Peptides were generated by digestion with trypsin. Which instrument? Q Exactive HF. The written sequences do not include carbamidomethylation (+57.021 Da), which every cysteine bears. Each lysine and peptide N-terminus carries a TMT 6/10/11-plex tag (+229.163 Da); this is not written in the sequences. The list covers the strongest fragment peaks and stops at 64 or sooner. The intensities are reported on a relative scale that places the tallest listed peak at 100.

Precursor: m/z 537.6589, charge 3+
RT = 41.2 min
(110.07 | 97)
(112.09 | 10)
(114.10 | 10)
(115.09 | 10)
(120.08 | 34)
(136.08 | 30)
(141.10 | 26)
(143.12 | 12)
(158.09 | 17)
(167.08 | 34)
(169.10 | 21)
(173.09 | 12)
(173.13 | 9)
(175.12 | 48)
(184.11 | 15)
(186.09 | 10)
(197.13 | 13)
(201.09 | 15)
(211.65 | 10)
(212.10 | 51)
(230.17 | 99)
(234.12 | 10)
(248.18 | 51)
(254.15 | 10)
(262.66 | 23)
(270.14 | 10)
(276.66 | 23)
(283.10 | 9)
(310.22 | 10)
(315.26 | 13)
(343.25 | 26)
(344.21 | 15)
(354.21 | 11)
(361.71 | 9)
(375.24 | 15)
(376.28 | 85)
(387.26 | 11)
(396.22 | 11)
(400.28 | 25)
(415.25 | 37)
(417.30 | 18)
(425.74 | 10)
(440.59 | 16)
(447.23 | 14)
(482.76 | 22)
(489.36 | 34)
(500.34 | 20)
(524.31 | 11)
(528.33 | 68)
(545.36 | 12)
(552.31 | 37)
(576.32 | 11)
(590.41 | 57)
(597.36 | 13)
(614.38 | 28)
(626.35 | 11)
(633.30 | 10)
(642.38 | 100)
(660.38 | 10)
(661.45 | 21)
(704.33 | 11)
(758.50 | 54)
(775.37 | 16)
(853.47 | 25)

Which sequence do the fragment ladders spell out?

From precursor m/z 537.6589 and charge 3+, the neutral mass comes to 1609.955 Da.

y series from the C-terminal end, starting value H2O + H+ (19.018):
y1 376.28: +357.26 = K(+229.16)
y2 489.36: +113.08 = L/I
y3 590.41: +101.05 = T
y4 661.45: +71.04 = A
y5 758.50: +97.05 = P
From: last y ion; to: whole peptide (MH+); difference: 852.46 = a gap, left open

b series | from N-terminus | start H+ (1.007):
b1 343.25: +342.24 = L/I with the terminal +229.16
b2 400.28: +57.03 = G
b3 528.33: +128.05 = Q
b4 642.38: +114.05 = N
b6 853.47: +211.09 = a gap (could be N + P, in either order)

Sequence with mass gaps: LGQN<211.09>PATLK. Leu and Ile weigh the same, so both are written L.

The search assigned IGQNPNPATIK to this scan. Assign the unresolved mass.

211.09 Da is PN, whose residues add up to 211.096.
Peptide mass: 1609.956 Da (calculated).

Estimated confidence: 99%
Ion assignments:
* 230.17 = intact tag
* 270.14 = internal PAT
* 315.26 = a1
* 343.25 = b1
* 376.28 = y1
* 400.28 = b2
* 489.36 = y2
* 500.34 = a3
* 528.33 = b3
* 590.41 = y3
* 614.38 = a4
* 626.35 = y10-NH3^2
* 642.38 = b4
* 661.45 = y4
* 758.50 = y5
* 853.47 = b6